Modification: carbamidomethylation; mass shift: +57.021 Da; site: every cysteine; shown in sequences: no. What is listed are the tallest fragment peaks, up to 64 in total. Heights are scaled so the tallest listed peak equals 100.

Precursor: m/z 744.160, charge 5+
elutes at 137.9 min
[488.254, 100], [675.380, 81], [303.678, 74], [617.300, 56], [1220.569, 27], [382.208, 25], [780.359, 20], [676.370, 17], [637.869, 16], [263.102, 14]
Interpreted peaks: 488.25 y4+, 617.30 y5+ +E, 780.36 y6+ +Y, 382.21 b4-H2O+, 263.10 int. FD
Peptide: ALQSVATFDAYIYEKLEQEAHSVLDDYENQAR (confidence 0.60)
Precursor neutral mass: 3715.764 Da

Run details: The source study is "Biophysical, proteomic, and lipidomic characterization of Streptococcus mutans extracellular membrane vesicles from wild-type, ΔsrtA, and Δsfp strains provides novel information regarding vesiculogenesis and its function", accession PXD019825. The analysed material came from Streptococcus mutans serotype C. Recorded for this sample: material: cytoplasmic membrane; medium: Terleckyj defined medium; genotype: wild type. Digestion protease: trypsin. Acquisition instrument: Q Exactive HF.